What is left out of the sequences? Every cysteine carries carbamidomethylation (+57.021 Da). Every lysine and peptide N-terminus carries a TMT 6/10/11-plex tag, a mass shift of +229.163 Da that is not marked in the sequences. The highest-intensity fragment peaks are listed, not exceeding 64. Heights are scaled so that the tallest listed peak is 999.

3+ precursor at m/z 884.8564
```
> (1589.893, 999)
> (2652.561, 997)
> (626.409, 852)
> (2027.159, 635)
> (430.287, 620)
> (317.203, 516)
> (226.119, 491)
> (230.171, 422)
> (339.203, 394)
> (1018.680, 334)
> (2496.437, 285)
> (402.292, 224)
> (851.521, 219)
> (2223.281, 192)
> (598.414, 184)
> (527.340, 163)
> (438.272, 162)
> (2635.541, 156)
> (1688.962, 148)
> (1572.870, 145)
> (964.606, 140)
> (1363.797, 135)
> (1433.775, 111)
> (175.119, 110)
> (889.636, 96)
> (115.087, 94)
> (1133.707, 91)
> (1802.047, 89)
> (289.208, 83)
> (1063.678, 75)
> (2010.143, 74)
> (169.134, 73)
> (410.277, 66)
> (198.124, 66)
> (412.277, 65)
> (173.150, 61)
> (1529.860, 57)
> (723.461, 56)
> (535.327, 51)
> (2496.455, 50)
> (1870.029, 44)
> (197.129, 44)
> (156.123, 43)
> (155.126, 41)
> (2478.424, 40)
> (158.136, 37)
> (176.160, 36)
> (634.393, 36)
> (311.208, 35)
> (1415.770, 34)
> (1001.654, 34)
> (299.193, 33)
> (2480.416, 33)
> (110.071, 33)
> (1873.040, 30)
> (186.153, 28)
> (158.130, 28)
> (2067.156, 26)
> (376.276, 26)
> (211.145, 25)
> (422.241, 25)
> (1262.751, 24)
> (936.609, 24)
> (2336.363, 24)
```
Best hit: SLPVPQLVPETEDEKKR 0.99
Modified residues: only the fixed ones | Formula: C110[13C]12H205N26[15N]3O35 | Theoretical neutral mass: 2651.5467 Da | Error: +0.3 ppm | Intensity explained: 86% | Bond coverage: 14 of 16 | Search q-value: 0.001 | Residues whose order the peaks leave open: P9-E10
Peak annotations: y1 at 175.12; y3 at 889.64; y4 at 1018.68; y5 at 1133.71; y6 at 1262.75; y7 at 1363.80; y9 at 1589.89; y10 at 1688.96; y11 at 1802.05; y13 at 2027.16; y15 at 2223.28; y16 at 2336.36; b1 at 317.20; b2 at 430.29; b3 at 527.34; b4 at 626.41; b5 at 723.46; b6 at 851.52; b7 at 964.61; b8 at 1063.68; y4-NH3 at 1001.65; y9-NH3 at 1572.87; y13-NH3 at 2010.14; b2-H2O at 412.28; a1 at 289.21; a2 at 402.29; a4 at 598.41; a7 at 936.61; precursor at 2652.56; int. PV-CO at 169.13; int. PV at 197.13; int. PQ-CO at 198.12; int. LP at 211.15; int. PQ at 226.12; int. PQL at 339.20; int. PVPQ at 422.24; int. VPQL at 438.27; int. PVPQL at 535.33; int. PVPQLV at 634.39; whole tag at 230.17

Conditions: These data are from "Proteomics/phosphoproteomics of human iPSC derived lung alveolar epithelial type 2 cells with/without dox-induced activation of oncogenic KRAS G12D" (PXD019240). Sample: Homo sapiens. The sample: strain: iPSC line with NKX2-1 GFP and SFTPC tdTomato reporters; material: iPSC-derived alveolar epithelial type 2 cells; genotype: doxycycline-inducible KRAS G12D in AAVS1; extract: whole proteome; tmt mix: doxycycline vs vehicle. The enzyme used for digestion was trypsin. Acquisition instrument: Q Exactive HF-X. Fragment m/z values are singly charged equivalents where a charge could be assigned, and as recorded otherwise.